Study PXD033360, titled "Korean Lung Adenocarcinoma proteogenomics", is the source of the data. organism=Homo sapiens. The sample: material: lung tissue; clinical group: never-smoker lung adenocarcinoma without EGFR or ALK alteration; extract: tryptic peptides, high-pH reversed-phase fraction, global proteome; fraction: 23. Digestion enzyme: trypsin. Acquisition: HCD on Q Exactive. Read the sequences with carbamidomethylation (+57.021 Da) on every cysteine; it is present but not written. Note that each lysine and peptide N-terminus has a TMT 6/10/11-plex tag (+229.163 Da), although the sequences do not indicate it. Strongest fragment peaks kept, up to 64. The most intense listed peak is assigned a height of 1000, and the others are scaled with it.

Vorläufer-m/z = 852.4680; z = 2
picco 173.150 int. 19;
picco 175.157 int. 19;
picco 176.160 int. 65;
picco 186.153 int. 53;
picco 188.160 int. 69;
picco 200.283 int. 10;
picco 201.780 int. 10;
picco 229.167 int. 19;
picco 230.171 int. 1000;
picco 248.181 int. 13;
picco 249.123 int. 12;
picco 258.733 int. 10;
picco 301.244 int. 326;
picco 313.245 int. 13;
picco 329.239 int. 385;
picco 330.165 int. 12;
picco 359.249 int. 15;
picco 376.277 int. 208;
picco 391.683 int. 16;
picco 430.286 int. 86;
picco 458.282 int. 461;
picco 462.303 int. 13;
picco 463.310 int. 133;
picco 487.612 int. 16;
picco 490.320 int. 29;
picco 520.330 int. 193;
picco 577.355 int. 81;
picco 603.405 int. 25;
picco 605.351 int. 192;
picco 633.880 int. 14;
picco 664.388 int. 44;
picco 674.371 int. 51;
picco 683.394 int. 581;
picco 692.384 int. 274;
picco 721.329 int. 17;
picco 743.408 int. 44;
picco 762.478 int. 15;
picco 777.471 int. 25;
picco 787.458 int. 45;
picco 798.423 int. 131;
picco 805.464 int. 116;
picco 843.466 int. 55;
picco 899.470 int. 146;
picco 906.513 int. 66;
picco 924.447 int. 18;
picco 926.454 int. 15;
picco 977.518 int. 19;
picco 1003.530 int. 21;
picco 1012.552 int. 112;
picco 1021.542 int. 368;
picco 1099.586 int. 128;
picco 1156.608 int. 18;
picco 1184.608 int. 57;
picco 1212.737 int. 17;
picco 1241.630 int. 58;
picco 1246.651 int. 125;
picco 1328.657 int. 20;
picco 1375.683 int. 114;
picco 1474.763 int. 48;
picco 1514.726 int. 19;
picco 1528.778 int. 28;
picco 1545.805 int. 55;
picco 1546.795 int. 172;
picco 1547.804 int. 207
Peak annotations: 376.28 = y1 +K, 463.31 = y2 +S, 520.33 = y3 +G, 683.39 = y4 +Y, 798.42 = y5 +D, 899.47 = y6 +T, 1012.55 = y7 +L, 1099.59 = y8 +S, 1246.65 = y9 +F, 329.24 = b1 +V, 458.28 = b2 +E, 605.35 = b3 +F, 692.38 = b4 +S, 805.46 = b5 +L, 906.51 = b6 +T, 1021.54 = b7 +D, 1184.61 = b8 +Y, 1241.63 = b9 +G, 1328.66 = b10 +S, 359.25 = y1-17, 674.37 = b4-18, 787.46 = b5-18, 1003.53 = b7-18, 301.24 = a1, 430.29 = a2, 577.36 = a3, 664.39 = a4, 777.47 = a5, 1156.61 = a8, 843.47 = precursor-18^2+, 330.17 = int(LTD), 230.17 = cleaved tag
Leading candidate: VEFSLTDYGSK
Certainty: 99%
Modified residues: only the fixed ones; Theoretical neutral mass: 1702.9183 Da; Error: +1.8 ppm